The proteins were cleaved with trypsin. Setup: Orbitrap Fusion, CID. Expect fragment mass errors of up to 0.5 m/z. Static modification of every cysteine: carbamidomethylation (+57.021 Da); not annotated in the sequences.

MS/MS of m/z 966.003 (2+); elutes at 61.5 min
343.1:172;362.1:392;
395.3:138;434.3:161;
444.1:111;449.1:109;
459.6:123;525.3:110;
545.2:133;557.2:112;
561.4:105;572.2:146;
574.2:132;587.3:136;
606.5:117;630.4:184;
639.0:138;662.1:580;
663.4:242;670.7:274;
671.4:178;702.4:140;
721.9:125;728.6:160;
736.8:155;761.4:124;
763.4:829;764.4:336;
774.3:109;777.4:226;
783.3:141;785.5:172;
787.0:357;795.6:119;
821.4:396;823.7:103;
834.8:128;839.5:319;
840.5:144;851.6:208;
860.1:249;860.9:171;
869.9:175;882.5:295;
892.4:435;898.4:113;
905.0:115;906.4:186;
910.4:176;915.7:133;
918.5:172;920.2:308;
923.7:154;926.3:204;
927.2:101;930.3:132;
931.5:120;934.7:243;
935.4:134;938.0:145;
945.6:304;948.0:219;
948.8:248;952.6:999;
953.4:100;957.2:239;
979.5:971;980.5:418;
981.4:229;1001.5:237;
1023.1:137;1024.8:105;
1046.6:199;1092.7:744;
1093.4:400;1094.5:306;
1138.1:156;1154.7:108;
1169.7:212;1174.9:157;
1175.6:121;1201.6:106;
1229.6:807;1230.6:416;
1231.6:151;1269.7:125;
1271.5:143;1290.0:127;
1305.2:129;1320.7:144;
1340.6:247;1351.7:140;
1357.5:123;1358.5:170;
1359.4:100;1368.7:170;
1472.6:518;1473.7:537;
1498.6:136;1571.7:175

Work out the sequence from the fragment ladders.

The neutral mass is 1929.991 Da for the 2+ precursor at m/z 966.003.

y ions in order from the C-terminus, measured from water plus a proton (19.018):
y ion 434.3: +415.3 = an open gap
y ion 763.4: +329.1 = an open gap
y ion 892.4: +129.0 = E
y ion 979.5: +87.1 = S
y ion 1092.7: +113.2 = L/I
y ion 1229.6: +136.9 = H
y ion 1472.6: +243.0 = a gap that fits D + K/Q, or E + N, or G + W, or R + S (order open)
y ion 1571.7: +99.1 = V
Intact peptide (MH+) less the final y ion: 359.3 = an open gap

b-ion ladder, read starting at the N-terminus, from a single proton (1.007):
b ion 574.2: +573.2 = an open gap
b ion 702.4: +128.2 = K/Q
b ion 839.5: +137.1 = H
b ion 952.6: +113.1 = L/I
b ion 1269.7: +317.1 = a gap that fits M + W (order open)
b ion 1368.7: +99.0 = V

The complement of y 1472.6 lies 114.8 from b 574.2: D
The complement of y 763.4 lies 101.1 from b 1269.7: T
The complement of y 434.3 lies 129.0 from b 1368.7: E

What the steps support is [359.3 Da]VD(K/Q)HLSETVE[415.3 Da]; they leave the rest open. L is written for L/I.

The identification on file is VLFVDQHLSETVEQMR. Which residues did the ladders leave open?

359.3 = VLF (calculated 359.221)
415.3 = QMR (calculated 415.200)
The whole peptide comes to 1929.962 Da, against 1929.991 measured.

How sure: 0.99
Annotated peaks:
* 434.3 = y3
* 763.4 = y6
* 892.4 = y7
* 979.5 = y8
* 1092.7 = y9
* 1229.6 = y10
* 1472.6 = y12
* 736.8 = y12++
* 1571.7 = y13
* 860.1 = y14++
* 574.2 = b5
* 702.4 = b6
* 839.5 = b7
* 952.6 = b8
* 1269.7 = b11
* 1368.7 = b12
* 1340.6 = y11-NH3
* 821.4 = b7-H2O
* 1351.7 = b12-NH3
* 957.2 = p-H2O++
* 764.4 = y6 isotope
* 840.5 = b7 isotope
* 953.4 = b8 isotope
* 980.5 = y8 isotope
* 1230.6 = y10 isotope
* 1473.7 = y12 isotope